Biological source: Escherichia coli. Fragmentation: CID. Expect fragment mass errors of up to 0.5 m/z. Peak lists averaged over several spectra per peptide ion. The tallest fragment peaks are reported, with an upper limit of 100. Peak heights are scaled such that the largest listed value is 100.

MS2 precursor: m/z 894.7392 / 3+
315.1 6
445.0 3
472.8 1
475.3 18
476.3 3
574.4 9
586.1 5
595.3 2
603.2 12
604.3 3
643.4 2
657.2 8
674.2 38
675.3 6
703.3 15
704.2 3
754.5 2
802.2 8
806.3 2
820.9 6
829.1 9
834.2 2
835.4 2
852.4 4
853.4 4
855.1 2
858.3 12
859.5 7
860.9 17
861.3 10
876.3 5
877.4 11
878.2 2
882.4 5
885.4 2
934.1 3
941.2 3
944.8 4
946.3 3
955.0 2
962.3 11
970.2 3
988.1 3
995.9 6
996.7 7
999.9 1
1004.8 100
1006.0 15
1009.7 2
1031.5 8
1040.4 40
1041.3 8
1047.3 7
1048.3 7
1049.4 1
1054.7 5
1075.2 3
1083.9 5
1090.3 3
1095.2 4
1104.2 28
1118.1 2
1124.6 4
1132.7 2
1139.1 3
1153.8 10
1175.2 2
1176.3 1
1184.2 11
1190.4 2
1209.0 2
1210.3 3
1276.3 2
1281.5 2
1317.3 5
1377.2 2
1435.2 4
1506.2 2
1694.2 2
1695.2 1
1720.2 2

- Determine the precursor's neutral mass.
  First m/z − 1.00728, then × 3: 2681.196 Da.

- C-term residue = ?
  Lysine (K)

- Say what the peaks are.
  {"y3": 315.1, "y4": 475.3, "y5": 574.4, "y6": 703.3, "y7": 802.2, "y8": 962.3, "y17++": 1004.8, "y18++": 1040.4, "y20++": 1153.8, "y21++": 1210.3, "b5": 603.2, "b6": 674.2, "b15++": 860.9, "b19++": 1104.2, "b20++": 1184.2, "y17-H2O++": 995.9, "b6-NH3": 657.2, "b8-H2O": 882.4, "y4 13C": 476.3, "b5 13C": 604.3, "y6 13C": 704.2}

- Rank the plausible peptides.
  YVLQVAPEDC(cam)TGC(cam)NLC(cam)VEVC(cam)PAK (99%)

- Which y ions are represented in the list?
  y3, y4, y5, y6, y7, y8, y17, y18, y20 and y21.

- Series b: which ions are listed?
  b5, b6, b15, b19 and b20.